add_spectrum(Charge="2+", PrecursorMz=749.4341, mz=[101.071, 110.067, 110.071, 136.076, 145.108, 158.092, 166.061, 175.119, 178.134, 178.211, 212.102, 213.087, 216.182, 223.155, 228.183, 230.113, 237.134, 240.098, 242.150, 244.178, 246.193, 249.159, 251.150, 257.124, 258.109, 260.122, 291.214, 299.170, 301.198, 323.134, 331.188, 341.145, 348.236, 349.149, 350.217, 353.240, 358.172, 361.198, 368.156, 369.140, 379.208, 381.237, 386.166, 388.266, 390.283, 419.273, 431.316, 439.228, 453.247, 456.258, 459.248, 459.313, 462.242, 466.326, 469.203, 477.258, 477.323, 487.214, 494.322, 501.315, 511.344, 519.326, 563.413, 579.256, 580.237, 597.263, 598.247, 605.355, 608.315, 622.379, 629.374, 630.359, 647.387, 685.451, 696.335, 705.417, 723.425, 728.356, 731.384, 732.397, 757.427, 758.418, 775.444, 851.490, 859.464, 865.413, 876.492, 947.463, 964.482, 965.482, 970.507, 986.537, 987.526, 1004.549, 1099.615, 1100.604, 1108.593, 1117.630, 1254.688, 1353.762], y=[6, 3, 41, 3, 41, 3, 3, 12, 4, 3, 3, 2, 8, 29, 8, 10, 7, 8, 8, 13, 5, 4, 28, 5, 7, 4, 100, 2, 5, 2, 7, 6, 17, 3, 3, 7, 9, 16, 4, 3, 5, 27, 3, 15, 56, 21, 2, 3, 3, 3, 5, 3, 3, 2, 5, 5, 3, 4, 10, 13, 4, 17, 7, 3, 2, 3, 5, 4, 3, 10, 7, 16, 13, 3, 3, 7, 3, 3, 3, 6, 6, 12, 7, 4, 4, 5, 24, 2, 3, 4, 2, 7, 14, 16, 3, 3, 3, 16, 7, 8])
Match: [+144.1021]-VHLQTQQEVK[+144.1021] (0.99)
Monoisotopic mass: 1496.8555 Da | Share of listed intensity explained: 71% | Backbone bonds with an ion: 9 of 9 | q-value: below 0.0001 | Protein: Mitochondrial dicarboxylate carrier (Slc25a10, Q9QZD8) | Position in protein: 31-40 | Protein's organism: Mus musculus
Peak annotations:
  291.214 y1
  390.283 y2
  145.108 intact tag
  110.071 imm(H)
  223.155 internal HL-28
  251.150 internal HL
  381.237 b2
  876.492 y6
  519.326 y3
  1004.549 y7
  630.359 y4-17
  1117.630 y8
  987.526 y7-17
  501.315 y3-18
  647.387 y4
  244.178 b1
  758.418 y5-17
  230.113 internal QT
  622.379 b4
  494.322 b3
  358.172 internal QTQ
  240.098 internal QE-18
  216.182 a1
  242.150 internal LQ
  775.444 y5
  986.537 y7-18
  258.109 internal QE
  353.240 a2
  705.417 b5-18
  1254.688 y9
  629.374 y4-18
  757.427 y5-18
  101.071 imm(Q)
  379.208 internal HLQ
  257.124 internal QQ
  487.214 internal TQQE
  605.355 b4-17
  368.156 internal QQE-18
  851.490 b6
  859.464 y6-17
  212.102 internal QT-18
  1099.615 y8-18
  1100.604 y8-17
  1108.593 b8
  386.166 internal QQE
  723.425 b5
  466.326 a3

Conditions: Species: Mus musculus. Sample conditions: material: sperm; itraq mix: Cmtm4 knockout and wild type. The proteins underwent trypsin digestion. MS instrument: Q Exactive.